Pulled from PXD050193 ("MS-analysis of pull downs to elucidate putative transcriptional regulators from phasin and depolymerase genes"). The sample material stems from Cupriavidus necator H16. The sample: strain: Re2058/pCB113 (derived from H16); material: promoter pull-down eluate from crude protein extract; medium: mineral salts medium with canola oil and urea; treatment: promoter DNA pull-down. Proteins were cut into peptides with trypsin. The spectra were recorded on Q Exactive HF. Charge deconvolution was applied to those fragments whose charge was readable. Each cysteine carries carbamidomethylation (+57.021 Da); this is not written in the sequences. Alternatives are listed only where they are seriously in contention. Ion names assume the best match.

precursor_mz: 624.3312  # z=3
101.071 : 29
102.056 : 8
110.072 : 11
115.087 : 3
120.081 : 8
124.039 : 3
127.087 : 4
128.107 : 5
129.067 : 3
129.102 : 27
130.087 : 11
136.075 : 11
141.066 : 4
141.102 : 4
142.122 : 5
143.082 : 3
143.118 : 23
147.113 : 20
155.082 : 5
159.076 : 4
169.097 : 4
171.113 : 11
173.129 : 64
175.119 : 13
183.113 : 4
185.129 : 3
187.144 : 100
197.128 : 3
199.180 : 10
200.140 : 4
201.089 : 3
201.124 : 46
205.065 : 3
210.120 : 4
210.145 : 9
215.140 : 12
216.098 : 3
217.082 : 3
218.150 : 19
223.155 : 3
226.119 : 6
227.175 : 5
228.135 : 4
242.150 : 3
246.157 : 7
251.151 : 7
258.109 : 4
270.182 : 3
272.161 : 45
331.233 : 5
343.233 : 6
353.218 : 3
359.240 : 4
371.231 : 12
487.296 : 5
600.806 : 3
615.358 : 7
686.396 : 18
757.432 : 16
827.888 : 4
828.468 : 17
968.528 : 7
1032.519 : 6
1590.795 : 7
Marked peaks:
- 175.119: y1+
- 246.157: y2+
- 359.240: y3+
- 487.296: y4+
- 615.358: y5+
- 686.396: y6+
- 757.432: y7+
- 828.468: y8+
- 1032.519: y10+
- 600.806: y12++
- 201.124: b2+
- 272.161: b3+
- 371.231: b4+
- 968.528: y10-CH4SO+
- 183.113: b2-H2O+
- 353.218: b4-H2O+
- 173.129: a2+
- 343.233: a4+
- 226.119: internal GPA
- 270.182: internal VAV
- 101.071: immonium Q
Proposed sequence: TVAVVGSGPAGM(+15.99)AAAQQLAR
P(correct): 0.99
Formula: C78H135N25O26S; Calculated monoisotopic mass: 1869.9731 Da; Mass error: -0.7 ppm; Matched intensity: 45%; Species: Cupriavidus necator; Measured neutral mass: 1869.972 Da